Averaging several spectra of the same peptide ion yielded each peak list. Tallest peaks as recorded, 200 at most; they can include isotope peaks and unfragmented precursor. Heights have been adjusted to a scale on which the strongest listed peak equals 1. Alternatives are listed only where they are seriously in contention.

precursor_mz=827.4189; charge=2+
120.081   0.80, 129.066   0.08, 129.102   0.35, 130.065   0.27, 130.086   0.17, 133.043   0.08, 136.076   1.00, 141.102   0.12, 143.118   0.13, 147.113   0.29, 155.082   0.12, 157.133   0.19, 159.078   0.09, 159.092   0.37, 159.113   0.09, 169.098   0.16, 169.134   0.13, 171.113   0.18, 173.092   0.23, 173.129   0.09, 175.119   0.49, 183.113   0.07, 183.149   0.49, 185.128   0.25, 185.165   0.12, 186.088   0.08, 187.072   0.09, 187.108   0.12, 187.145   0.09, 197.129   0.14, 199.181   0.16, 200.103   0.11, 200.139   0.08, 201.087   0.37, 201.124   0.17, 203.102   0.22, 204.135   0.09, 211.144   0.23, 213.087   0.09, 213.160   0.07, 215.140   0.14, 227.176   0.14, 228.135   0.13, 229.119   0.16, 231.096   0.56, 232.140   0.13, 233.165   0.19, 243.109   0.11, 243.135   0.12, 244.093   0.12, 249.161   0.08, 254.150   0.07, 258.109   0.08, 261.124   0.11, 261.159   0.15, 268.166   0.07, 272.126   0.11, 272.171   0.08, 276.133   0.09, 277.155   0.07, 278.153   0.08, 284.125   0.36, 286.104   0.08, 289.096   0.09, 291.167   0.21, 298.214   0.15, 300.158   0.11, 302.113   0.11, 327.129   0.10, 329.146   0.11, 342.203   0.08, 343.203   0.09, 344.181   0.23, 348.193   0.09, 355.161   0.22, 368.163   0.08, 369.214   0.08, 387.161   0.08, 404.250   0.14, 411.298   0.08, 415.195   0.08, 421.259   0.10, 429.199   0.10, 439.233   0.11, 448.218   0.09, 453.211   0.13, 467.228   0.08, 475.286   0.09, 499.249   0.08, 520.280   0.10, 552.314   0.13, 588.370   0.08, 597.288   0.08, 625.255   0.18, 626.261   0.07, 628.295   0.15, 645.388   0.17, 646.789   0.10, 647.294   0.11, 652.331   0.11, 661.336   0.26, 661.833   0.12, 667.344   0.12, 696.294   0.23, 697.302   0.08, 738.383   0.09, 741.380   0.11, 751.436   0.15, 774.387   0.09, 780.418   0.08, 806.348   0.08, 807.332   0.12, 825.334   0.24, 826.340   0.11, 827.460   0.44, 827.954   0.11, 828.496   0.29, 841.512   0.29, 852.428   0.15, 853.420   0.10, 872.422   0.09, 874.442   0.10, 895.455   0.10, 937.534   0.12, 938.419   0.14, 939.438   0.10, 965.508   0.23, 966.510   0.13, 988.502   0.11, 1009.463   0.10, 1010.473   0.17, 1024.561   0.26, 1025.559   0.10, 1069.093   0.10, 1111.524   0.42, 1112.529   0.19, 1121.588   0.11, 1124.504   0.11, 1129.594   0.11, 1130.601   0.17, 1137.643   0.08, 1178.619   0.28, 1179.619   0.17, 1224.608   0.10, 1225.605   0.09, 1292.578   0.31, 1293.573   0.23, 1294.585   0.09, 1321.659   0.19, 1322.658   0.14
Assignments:
mz,ion
147.113,y1+
278.153,y2+
520.280,y4+
667.344,y5+
738.383,y6+
852.428,y7+
965.508,y8+
1121.588,y10+
1178.619,y11+
201.087,b2+
272.126,b3+
329.146,b4+
129.102,y1-H2O+
130.086,y1-NH3+
261.124,y2-NH3+
173.092,a2+
120.081,imm F
853.420,y7+ isotope
966.510,y8+ isotope
1179.619,y11+ isotope
ID: AEAGFGGVLNAFELMK
Chance of being right: 99%
Modified residues: none
Matched intensity: 17%
Bonds covered: 12 of 15
Protein: Isocitrate lyase (aceA, P0A9G6)

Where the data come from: Source organism: Escherichia coli. Dissociation method: HCD.